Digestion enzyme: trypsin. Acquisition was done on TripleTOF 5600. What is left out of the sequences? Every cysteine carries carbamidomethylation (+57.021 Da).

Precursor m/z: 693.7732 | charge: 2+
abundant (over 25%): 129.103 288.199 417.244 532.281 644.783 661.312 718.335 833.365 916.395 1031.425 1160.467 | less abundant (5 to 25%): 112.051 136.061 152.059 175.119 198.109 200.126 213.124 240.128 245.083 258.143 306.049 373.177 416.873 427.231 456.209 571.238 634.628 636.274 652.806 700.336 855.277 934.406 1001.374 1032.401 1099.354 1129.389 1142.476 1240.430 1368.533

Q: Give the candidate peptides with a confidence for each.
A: KEDT(+79.97)DGEDEIR, high

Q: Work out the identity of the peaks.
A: {"175.119": "y1 +R", "288.199": "y2 +I", "417.244": "y3 +E", "532.281": "y4 +D", "661.312": "y5 +E", "718.335": "y6 +G", "833.365": "y7 +D", "1129.389": "y9 +DT(+79.97)", "258.143": "b2 +KE", "373.177": "b3 +D", "855.277": "b7", "1099.354": "b9 +DE", "700.336": "y6-H2O", "916.395": "y8-H3PO4", "1031.425": "y9-H3PO4", "1160.467": "y10-H3PO4", "1240.430": "y10-H2O", "456.209": "b4-H3PO4", "571.238": "b5-H3PO4", "1001.374": "b9-H3PO4", "644.783": "precursor-H3PO4++"}

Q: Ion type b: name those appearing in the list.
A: b2, b3, b7 and b9.

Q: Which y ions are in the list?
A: y1, y2, y3, y4, y5, y6, y7 and y9.

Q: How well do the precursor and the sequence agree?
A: We calculate m/z 693.7747, so the error is -2.1 ppm.

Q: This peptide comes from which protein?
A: Probable disease resistance protein At5g45510 (At5g45510, Q8VZC7), residues 290 to 300.